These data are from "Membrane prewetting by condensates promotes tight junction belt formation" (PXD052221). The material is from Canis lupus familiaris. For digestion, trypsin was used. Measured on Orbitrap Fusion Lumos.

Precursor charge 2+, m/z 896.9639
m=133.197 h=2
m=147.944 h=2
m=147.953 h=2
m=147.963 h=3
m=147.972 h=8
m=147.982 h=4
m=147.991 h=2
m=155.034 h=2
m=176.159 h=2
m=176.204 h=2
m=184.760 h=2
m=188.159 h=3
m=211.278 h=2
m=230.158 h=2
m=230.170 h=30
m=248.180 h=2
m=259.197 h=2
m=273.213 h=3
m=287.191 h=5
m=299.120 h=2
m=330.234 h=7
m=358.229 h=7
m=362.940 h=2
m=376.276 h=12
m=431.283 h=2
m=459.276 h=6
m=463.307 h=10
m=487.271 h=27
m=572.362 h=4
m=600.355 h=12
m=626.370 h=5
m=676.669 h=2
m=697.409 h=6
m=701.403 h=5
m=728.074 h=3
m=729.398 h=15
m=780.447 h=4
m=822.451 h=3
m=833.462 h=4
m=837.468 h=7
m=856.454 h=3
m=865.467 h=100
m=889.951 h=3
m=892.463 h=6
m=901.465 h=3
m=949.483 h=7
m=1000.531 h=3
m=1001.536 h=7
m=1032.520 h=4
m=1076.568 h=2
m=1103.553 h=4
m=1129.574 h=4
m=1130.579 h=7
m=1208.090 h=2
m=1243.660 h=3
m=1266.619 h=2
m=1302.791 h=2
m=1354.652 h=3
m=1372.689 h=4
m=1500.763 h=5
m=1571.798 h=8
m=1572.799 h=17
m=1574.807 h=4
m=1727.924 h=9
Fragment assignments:
376.276,y1 +K(+229.16)
463.307,y2 +S
626.370,y3 +Y
697.409,y4 +A
901.465,y6 +GM(+15.99)
287.191,b1 +(+229.16)-G
358.229,b2 +A
487.271,b3 +E
600.355,b4 +I
729.398,b5 +E
892.463,b6 +Y
949.483,b7 +G
780.447,y5-CH4SO
837.468,y6-CH4SO
1000.531,y7-CH4SO
1129.574,y8-CH4SO
1032.520,b8-CH4SO
1103.553,b9-CH4SO
1266.619,b10-CH4SO
259.197,a1
330.234,a2
459.276,a3
572.362,a4
701.403,a5
230.170,tag ion
Plausible peptides:
  (+229.16)-GAEIEYGM(+15.99)AYSK(+229.16)	confident, 99%
Modified residues: a TMT 6/10/11-plex tag on the N-terminus, oxidation on M8 and a TMT 6/10/11-plex tag on K12
Molecular formula: C74[13C]8H127N15[15N]2O25S
Monoisotopic mass: 1791.9119 Da
Matched intensity: 45%
Backbone bonds with an ion: 11 of 11
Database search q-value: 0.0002
Species: Canis lupus
Measured neutral mass: 1791.913 Da
Order not shown by the fragments: none